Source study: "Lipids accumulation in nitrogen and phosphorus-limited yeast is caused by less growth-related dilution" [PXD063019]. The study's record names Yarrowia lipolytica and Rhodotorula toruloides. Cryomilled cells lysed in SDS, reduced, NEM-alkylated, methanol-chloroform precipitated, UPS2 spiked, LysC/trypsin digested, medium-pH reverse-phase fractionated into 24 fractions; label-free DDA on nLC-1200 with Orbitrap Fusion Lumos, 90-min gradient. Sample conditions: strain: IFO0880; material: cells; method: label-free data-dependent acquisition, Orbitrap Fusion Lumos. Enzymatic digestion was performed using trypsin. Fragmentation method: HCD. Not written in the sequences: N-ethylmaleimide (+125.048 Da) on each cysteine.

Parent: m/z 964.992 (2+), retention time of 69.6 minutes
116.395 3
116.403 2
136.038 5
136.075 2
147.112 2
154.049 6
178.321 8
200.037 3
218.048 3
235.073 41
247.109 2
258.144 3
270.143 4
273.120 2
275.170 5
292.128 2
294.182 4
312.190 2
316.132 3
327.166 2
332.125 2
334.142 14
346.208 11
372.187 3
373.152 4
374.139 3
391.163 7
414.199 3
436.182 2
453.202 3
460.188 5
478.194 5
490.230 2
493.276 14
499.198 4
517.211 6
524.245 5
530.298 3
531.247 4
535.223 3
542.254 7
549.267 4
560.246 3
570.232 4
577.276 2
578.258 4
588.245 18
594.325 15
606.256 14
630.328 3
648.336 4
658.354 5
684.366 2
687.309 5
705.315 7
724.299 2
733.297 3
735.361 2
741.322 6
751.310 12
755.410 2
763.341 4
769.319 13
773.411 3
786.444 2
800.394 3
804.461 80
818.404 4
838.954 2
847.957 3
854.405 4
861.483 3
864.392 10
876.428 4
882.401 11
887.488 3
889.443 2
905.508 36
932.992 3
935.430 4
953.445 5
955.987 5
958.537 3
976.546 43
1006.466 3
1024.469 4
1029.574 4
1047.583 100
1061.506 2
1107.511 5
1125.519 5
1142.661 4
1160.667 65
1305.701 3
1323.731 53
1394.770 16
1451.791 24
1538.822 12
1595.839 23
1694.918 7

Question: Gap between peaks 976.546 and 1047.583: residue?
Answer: The two peaks differ by 71.037; this matches alanine (A), residue mass 71.037.

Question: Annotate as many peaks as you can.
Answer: {"y1 +K": 147.11, "y2 +Q": 275.17, "y3 +A": 346.21, "y4 +F": 493.28, "y5 +T": 594.33, "y7 +PL": 804.46, "y8 +T": 905.51, "y9 +A": 976.55, "y10 +A": 1047.58, "y11 +I": 1160.67, "y12 +Y": 1323.73, "y13 +A": 1394.77, "y14 +G": 1451.79, "y15 +S": 1538.82, "y16 +G": 1595.84, "y17 +V": 1694.92, "y17^2": 847.96, "b2 +SM(+15.99)": 235.07, "b3 +V": 334.14, "b4 +G": 391.16, "b5 +S": 478.19, "b6 +G": 535.22, "b7 +A": 606.26, "b8 +Y": 769.32, "b9 +I": 882.40, "b10 +A": 953.45, "b11 +A": 1024.47, "b12 +T": 1125.52, "y2-NH3": 258.14, "y7-H2O": 786.44, "y8-H2O": 887.49, "y9-H2O": 958.54, "y10-H2O": 1029.57, "y11-H2O": 1142.66, "y17-H2O^2": 838.95, "b3-CH4SO": 270.14, "b3-H2O": 316.13, "b4-CH4SO": 327.17, "b4-H2O": 373.15, "b5-CH4SO": 414.20, "b5-H2O": 460.19, "b6-H2O": 517.21, "b7-CH4SO": 542.25, "b7-H2O": 588.25, "b8-CH4SO": 705.32, "b8-H2O": 751.31, "b9-CH4SO": 818.40, "b9-H2O": 864.39, "b10-CH4SO": 889.44, "b10-H2O": 935.43, "b11-H2O": 1006.47, "b12-H2O": 1107.51, "a7": 578.26, "a8": 741.32, "a9": 854.41, "parent-CH4SO^2": 932.99, "parent-H2O^2": 955.99, "internal M(+15.99)V": 247.11, "internal GSGA": 273.12, "internal GAY": 292.13, "internal TPL-H2O": 294.18, "internal TPL": 312.19, "internal PLTFA": 530.30, "internal PLTFAQ": 658.35, "imm(Y)": 136.08}

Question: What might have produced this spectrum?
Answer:
* SM(+15.99)VGSGAYIAATPLTFAQK | 0.99

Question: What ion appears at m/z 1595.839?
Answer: m/z 1595.839 corresponds to y16, i.e. the last 16 residues (GSGAYIAATPLTFAQK), charge 1+.

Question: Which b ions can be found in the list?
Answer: b2, b3, b4, b5, b6, b7, b8, b9, b10, b11 and b12.